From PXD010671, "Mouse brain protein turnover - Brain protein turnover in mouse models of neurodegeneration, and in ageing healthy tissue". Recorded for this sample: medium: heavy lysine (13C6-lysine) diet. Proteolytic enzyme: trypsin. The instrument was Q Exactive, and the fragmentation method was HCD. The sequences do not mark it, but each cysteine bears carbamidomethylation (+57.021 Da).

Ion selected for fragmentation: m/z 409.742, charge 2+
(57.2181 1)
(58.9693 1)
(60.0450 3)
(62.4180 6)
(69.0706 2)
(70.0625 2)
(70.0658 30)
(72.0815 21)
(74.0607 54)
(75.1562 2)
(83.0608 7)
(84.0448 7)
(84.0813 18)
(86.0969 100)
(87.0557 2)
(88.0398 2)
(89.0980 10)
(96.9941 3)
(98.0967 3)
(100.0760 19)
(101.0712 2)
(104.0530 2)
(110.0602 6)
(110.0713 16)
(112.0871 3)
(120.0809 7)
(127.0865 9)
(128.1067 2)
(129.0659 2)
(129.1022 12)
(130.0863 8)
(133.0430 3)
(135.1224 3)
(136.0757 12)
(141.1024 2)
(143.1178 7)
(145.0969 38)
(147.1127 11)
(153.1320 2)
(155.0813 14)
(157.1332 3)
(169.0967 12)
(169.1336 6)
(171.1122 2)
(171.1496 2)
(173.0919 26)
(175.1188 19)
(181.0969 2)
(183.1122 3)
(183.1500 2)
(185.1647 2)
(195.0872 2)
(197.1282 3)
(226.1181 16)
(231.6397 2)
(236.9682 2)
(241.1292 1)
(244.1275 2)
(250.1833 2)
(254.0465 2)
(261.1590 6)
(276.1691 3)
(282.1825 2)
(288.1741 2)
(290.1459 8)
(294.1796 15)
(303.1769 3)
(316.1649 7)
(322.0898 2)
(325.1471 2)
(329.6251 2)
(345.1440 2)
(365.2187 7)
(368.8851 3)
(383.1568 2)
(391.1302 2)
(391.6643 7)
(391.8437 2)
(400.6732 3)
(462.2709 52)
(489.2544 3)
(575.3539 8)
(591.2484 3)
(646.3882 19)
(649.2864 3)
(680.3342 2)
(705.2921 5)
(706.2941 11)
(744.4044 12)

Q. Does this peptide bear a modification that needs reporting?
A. None to report.

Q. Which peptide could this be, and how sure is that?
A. ATALPAFK, near certain, 99%

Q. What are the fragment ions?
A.
y1 +K	147.1127
y2 +F	294.1796
y3 +A	365.2187
y4 +P	462.2709
y4²⁺	231.6397
y5 +L	575.3539
y6 +A	646.3882
b2 +AT	173.0919
b3 +A	244.1275
y1-H2O	129.1022
y1-NH3	130.0863
y2-H2O	276.1691
b2-H2O	155.0813
b3-H2O	226.1181
a2	145.0969
int. PA-CO	141.1024
int. PA	169.0967
int. ALP	282.1825
int. PAF	316.1649
immonium P	70.0658
immonium T	74.0607
immonium K-NH3	84.0813
immonium L/I	86.0969
immonium F	120.0809

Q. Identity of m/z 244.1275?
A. The m/z 244.1275 peak is b3, meaning the first 3 residues (ATA), charge 1+.

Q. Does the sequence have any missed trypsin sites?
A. Missed sites: 0.